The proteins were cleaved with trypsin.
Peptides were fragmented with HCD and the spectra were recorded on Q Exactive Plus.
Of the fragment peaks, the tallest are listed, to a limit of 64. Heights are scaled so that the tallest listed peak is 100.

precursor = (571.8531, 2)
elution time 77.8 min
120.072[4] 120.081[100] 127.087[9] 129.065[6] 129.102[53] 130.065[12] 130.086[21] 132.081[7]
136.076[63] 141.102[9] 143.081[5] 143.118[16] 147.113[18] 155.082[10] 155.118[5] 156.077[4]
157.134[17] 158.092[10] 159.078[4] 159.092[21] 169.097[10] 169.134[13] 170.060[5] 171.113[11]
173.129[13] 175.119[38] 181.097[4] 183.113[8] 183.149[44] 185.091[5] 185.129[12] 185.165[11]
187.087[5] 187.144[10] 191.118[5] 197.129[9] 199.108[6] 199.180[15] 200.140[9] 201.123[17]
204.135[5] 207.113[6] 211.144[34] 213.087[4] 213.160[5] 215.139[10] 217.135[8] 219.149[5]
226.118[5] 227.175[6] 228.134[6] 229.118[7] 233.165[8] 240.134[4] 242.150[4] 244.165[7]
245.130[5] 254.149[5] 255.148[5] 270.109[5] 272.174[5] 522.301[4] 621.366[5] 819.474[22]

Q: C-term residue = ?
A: R, that is, arginine.

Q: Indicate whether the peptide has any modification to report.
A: None.

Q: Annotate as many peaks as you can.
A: [(175.119, "y1"), (522.301, "y4"), (621.366, "y5"), (819.474, "y7"), (211.144, "b2"), (158.092, "y1-NH3"), (183.149, "a2"), (120.081, "imm(F)")]

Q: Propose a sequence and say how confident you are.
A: LPIPTVFVTR (0.95)

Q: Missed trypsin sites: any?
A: No.

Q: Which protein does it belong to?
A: Large ribosomal subunit protein uL16 (rplP, A0A6A7RWF9, Candidatus Accumulibacter), residues 125 to 134 (not unique: other genes encoding it, 1).

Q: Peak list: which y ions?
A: y1, y4, y5 and y7.